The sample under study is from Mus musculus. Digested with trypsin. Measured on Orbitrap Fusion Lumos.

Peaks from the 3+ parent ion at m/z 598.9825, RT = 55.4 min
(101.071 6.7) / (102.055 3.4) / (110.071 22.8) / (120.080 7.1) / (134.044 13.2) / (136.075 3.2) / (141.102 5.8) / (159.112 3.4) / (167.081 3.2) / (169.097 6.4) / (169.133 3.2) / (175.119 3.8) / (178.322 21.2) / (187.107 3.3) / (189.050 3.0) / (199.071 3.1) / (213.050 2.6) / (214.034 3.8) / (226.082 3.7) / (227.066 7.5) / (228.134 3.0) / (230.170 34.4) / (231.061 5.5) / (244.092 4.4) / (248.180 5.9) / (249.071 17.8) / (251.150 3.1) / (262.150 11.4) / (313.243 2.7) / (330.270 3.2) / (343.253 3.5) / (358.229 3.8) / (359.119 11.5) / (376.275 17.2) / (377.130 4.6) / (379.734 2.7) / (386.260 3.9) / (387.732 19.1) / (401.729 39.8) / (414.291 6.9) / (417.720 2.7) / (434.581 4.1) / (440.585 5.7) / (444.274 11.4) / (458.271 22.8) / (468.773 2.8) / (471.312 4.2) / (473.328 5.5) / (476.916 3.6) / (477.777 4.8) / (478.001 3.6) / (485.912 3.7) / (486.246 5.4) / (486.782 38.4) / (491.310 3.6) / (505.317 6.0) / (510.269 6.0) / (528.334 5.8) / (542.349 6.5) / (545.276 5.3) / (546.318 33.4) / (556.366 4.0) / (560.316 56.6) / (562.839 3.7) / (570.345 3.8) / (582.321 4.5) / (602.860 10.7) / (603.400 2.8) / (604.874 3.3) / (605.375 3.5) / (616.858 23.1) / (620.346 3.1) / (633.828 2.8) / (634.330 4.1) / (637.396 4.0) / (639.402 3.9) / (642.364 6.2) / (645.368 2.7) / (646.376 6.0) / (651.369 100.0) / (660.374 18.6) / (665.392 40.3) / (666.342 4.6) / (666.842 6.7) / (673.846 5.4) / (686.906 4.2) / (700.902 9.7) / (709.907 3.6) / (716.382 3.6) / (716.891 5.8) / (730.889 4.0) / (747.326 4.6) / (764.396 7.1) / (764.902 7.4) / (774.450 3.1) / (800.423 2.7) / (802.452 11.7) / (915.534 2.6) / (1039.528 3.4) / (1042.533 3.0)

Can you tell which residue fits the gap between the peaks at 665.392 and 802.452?
A difference of 137.060 is observed; it matches histidine (H), residue mass 137.059.

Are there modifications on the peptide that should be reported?
Yes, it is modified: a TMT 6/10/11-plex tag on the N-terminus.

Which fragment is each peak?
y_1 +D (134.044), y_2 +D (249.071), y_3 +Q (377.130), b_1 +[TMT6plex]-Q (358.229), b_2 +L (471.312), b_3 +G (528.334), b_4 +H (665.392), b_5 +H (802.452), b_5^2+ (401.729), b_6 +I (915.534), b_6^2+ (458.271), b_7^2+ +G (486.782), b_8^2+ +F (560.316), b_9^2+ +L (616.858), b_10^2+ +S (660.374), b_11^2+ +V (709.907), y_2-H2O (231.061), y_3-H2O (359.119), b_7-H2O^2+ (477.777), b_10-H2O^2+ (651.369), b_11-H2O^2+ (700.902), a_4 (637.396), internal SV-CO (159.112), internal SV-H2O (169.097), internal SV (187.107), internal VQ (228.134), internal QD (244.092), internal HI (251.150), imm. Q (101.071), imm. H (110.071), imm. F (120.080), whole tag (230.170)

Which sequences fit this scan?
[TMT6plex]-QLGHHIGFLSVQDD
Confidence: confident
Other candidates: none

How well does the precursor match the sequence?
The m/z should be 598.9827 in theory, so the error is -0.4 ppm.

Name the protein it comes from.
Nebulin (Neb, A0A571BF58), residues 2310 to 2323.